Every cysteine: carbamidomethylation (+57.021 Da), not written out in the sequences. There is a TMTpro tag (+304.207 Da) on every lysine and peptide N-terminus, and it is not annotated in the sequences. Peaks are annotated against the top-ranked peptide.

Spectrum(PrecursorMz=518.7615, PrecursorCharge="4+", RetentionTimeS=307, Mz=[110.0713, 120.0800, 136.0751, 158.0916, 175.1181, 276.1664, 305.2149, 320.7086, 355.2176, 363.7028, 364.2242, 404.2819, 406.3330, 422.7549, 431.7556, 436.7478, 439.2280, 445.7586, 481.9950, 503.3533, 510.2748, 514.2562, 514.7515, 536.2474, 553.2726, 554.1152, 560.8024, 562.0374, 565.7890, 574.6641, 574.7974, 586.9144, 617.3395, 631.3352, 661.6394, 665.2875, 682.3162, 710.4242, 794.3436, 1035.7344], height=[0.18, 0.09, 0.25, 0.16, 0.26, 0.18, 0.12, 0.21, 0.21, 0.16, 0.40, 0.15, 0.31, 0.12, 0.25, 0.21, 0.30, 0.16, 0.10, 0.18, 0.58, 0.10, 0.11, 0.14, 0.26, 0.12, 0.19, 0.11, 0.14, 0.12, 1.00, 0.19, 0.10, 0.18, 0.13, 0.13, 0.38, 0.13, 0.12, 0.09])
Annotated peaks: {"y1": 175.12, "y2": 276.17, "y3": 439.23, "y4": 553.27, "y5": 682.32, "b1": 404.28, "b2": 503.35, "b3 2+": 320.71, "b4 2+": 364.22, "b5 2+": 445.76, "b6 2+": 510.27, "b7 2+": 574.80, "b8 2+": 631.34, "y1-NH3": 158.09, "y4-NH3": 536.25, "y5-NH3": 665.29, "y6-NH3": 794.34, "b4-H2O 2+": 355.22, "b5-H2O 2+": 436.75, "b7-H2O 2+": 565.79, "parent-H2O 4+": 514.26, "Imm-H": 110.07, "Imm-Y": 136.08, "intact tag": 305.21}
Putative peptide: VVHSYEELEENYTR (confidence 99%)
Formula: C85[13C]7H139N21[15N]2O31; Monoisotopic mass: 2071.0183 Da; Mass error: -0.7 ppm; Matched intensity: 72%; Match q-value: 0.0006; Protein match: Pyruvate carboxylase, mitochondrial (PC, P11498); Protein positions: 206-219; Taxon: Homo sapiens; Measured neutral mass: 2071.017 Da

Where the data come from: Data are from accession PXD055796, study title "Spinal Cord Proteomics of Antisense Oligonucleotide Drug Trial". Source species: Homo sapiens. Sample conditions: run type: fraction series; material: spinal cord tissue; extract: high-pH reversed-phase peptide fraction; fraction: 43. Enzyme: trypsin. Measured on Orbitrap Astral (HCD).